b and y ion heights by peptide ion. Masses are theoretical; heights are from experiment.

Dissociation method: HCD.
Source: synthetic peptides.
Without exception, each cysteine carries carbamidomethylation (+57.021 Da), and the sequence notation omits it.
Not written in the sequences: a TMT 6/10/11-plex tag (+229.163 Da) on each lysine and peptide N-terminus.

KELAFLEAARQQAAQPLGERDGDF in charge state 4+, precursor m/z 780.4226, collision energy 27
166.086	3	y1
294.218	5	b1^2
358.739	21	b2^2
415.281	20	b3^2
450.800	24	b4^2
503.235	25	y9^2
524.334	13	b5^2
529.992	11	b10^3
572.678	3	b11^3
580.876	10	b6^2
609.263	7	y5
615.365	7	b12^3
639.044	8	b13^3
645.397	17	b7^2
662.723	17	b14^3
680.916	5	b8^2
705.409	100	b15^3
716.434	7	b9^2
775.455	12	b17^3
794.485	4	b10^2
795.327	10	y7
837.476	5	b19^3
915.448	11	y17^2
979.969	6	y18^2
993.580	9	b14^2
1005.464	30	y9
1036.511	5	y19^2
1057.610	16	b15^2
1110.046	6	y20^2
1145.564	2	y21^2
1202.106	5	y22^2

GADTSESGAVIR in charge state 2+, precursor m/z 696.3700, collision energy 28
175.119	37	y1
287.192	5	b1
288.203	4	y2
358.229	8	b2
473.256	100	b3
515.330	4	y5
574.303	5	b4
602.362	30	y6
661.335	5	b5
731.405	3	y7
790.378	27	b6
818.437	5	y8
877.410	3	b7
919.484	80	y9
934.432	5	b8
1005.469	19	b9
1034.511	5	y10
1104.537	18	b10
1105.548	11	y11
1217.621	17	b11

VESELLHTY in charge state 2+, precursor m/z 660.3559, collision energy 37
182.081	4	y1
283.129	6	y2
329.239	9	b1
420.188	8	y3
458.281	14	b2
519.295	4	b7^2
533.272	3	y4
545.313	10	b3
569.819	6	b8^2
646.356	15	y5
674.356	94	b4
787.440	100	b5
900.524	54	b6

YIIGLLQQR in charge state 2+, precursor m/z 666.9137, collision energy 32
175.119	59	y1
303.178	8	y2
393.234	78	b1
431.236	10	y3
506.318	75	b2
544.320	10	y4
619.402	49	b3
657.404	22	y5
676.423	53	b4
714.426	77	y6
789.507	100	b5
827.510	91	y7
902.591	66	b6
940.594	95	y8
1030.650	38	b7
1158.708	26	b8

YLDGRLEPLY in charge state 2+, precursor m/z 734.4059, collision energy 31
182.081	3	y1
295.165	7	y2
392.218	25	y3
393.234	22	b1
417.737	18	b5^2
474.279	6	b6^2
506.318	11	b2
521.261	1	y4
538.293	5	y9^2
538.801	85	b7^2
587.327	14	b8^2
621.345	90	b3
643.869	38	b9^2
678.366	3	b4
790.446	2	y6
834.467	3	b5
847.467	100	y7
962.494	13	y8
1075.578	22	y9
1076.594	18	b7
1286.731	1	b9

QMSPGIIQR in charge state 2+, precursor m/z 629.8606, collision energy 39
175.119	100	y1
303.178	12	y2
358.229	76	b1
416.262	5	y3
489.269	32	b2
529.346	6	y4
576.301	56	b3
586.367	3	y5
683.420	34	y6
730.376	66	b5
770.452	21	y7
843.460	51	b6
901.492	33	y8
956.544	14	b7

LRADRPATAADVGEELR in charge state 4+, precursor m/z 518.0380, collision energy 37
175.119	16	y1
250.181	3	b2^2
281.178	1	b5^3
288.203	31	y2
337.208	1	b7^3
343.213	8	b4^2
370.891	4	b8^3
394.570	6	b9^3
417.246	15	y3
418.249	11	b10^3
421.264	3	b5^2
456.591	100	b11^3
489.614	5	b12^3
508.621	8	b13^3
546.288	8	y4
551.635	4	b14^3
555.833	2	b8^2
591.351	6	b9^2
594.650	3	b15^3
603.310	50	y5
626.870	5	b10^2
684.383	48	b11^2
692.863	1	y13^2
702.378	11	y6
733.917	2	b12^2
762.428	6	b13^2
817.405	4	y7
826.950	3	b14^2
888.442	1	y8
891.471	1	b15^2

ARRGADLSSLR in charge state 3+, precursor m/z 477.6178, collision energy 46
175.119	100	y1
229.158	3	b2^2
288.203	8	y2
301.207	6	b1
335.719	3	b4^2
371.238	12	b5^2
375.235	10	y3
428.751	38	b6^2
457.308	8	b2
462.267	21	y4
485.293	3	b7^2
487.773	3	y9^2
528.809	5	b8^2
575.351	44	y5
690.378	9	y6
761.415	3	y7
818.437	15	y8

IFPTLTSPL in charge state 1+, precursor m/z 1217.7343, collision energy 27
229.155	3	y2
316.187	2	y3
343.254	22	b1
490.323	64	b2
587.375	4	b3
688.423	19	b4
728.419	25	y7
801.507	45	b5
875.487	29	y8
902.555	60	b6
989.587	100	b7

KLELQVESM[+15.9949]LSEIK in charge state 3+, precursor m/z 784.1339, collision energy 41
294.218	8	b1^2
350.760	7	b2^2
376.276	47	y1
415.281	68	b3^2
471.823	33	b4^2
489.360	28	y2
535.852	100	b5^2
585.387	26	b6^2
587.428	14	b1
618.402	15	y3
649.908	28	b7^2
693.424	15	b8^2
700.512	6	b2
705.434	32	y4
818.518	12	y5
829.555	21	b3
942.639	11	b4
1070.697	14	b5
1169.766	3	b6
1298.808	2	b7
1385.840	1	b8